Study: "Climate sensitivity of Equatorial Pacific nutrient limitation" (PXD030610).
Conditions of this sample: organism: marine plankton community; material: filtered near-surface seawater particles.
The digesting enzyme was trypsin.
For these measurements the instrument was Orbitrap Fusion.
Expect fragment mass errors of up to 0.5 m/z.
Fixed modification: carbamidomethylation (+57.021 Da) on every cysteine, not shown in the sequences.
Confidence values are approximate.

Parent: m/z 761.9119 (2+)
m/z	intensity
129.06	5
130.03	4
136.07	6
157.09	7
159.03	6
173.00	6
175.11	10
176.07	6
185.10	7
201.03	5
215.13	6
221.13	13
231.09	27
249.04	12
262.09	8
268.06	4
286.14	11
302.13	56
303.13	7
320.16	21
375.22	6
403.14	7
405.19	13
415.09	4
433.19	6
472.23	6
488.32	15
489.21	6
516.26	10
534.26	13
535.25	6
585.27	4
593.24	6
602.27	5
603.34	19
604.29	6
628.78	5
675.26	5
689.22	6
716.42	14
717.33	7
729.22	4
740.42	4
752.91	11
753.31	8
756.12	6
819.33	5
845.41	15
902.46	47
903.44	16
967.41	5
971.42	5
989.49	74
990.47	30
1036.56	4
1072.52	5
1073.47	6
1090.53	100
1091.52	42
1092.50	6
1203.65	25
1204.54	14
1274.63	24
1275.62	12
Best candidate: FTALTSGEIDILSR
Assignment confidence: very strong
Modifications: none | Molecular formula: C67H111N17O23 | Calculated monoisotopic mass: 1521.8039 Da | Backbone bonds with an ion: 12 of 13 | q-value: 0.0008 | Precursor neutral mass: 1521.809 Da
Interpreted peaks:
129.06	5	?
130.03	4	?
136.07	6	?
157.09	7	y1-H2O
159.03	6	?
173.00	6	?
175.11	10	y1
176.07	6	?
185.10	7	?
201.03	5	?
215.13	6	?
221.13	13	a2
231.09	27	b2-H2O
249.04	12	b2
262.09	8	y2
268.06	4	?
286.14	11	?
302.13	56	b3-H2O
303.13	7	?
320.16	21	b3
375.22	6	y3
403.14	7	?
405.19	13	a4
415.09	4	?
433.19	6	b4
472.23	6	?
488.32	15	y4
489.21	6	y4 isotope
516.26	10	b5-H2O
534.26	13	b5
535.25	6	?
585.27	4	y5-H2O
593.24	6	?
602.27	5	y11++
603.34	19	y5
604.29	6	?
628.78	5	?
675.26	5	?
689.22	6	?
716.42	14	y6
717.33	7	y6 isotope
729.22	4	?
740.42	4	?
752.91	11	p-H2O++
753.31	8	?
756.12	6	?
819.33	5	?
845.41	15	y7
902.46	47	y8
903.44	16	y8 isotope
967.41	5	?
971.42	5	y9-H2O
989.49	74	y9
990.47	30	y9 isotope
1036.56	4	?
1072.52	5	y10-H2O
1073.47	6	y10-NH3
1090.53	100	y10
1091.52	42	y10 isotope
1092.50	6	?
1203.65	25	y11
1204.54	14	y11 isotope
1274.63	24	y12
1275.62	12	y12 isotope